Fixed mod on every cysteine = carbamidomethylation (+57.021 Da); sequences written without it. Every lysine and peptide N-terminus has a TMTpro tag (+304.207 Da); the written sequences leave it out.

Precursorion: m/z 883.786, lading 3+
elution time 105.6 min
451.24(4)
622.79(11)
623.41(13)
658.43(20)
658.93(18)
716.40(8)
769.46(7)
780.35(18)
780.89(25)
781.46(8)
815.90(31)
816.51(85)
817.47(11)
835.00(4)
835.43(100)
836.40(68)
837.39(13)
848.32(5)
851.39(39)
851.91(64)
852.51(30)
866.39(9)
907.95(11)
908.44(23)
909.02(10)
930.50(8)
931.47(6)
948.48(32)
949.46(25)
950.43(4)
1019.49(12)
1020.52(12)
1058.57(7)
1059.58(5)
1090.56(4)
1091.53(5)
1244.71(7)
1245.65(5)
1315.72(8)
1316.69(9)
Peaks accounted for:
451.24,y3
658.43,b9++
780.89,b11++
815.90,b12++
835.43,y7
836.40,y7 isotope
851.91,b13++
907.95,b14++ or y17-H2O++
948.48,y8
1019.49,y9
1058.57,b6
1059.58,b6 isotope
1090.56,y10
1244.71,b8
1245.65,b8 isotope
1315.72,b9
1316.69,y12-H2O
Proposed sequence: WVNLLQDAADEAALPTDAEFR (99%)
Modified residues: only the fixed ones; Elemental formula: C112[13C]7H182N28[15N]2O38; Calculated mass: 2648.3407 Da; Matched intensity: 53%; Backbone bonds with an ion: 8 of 20; Source protein: Hemoglobin-like protein HbO (KY5_5083, A0A291QEE9); Protein positions: 193-213; Species: Streptomyces formicae; Neutral mass: 2648.336 Da; Order not fixed by the main ion series: W1-Q6, D7-A8, D10-E11, P15-A18, E19-R21

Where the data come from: Biological source: Streptomyces formicae. Sample details: material: whole-cell biomass; medium: SFM agar; time: 5 days growth. enzyme=trypsin. These are CID spectra acquired on Orbitrap Eclipse. Expect fragment mass errors of up to 0.5 m/z.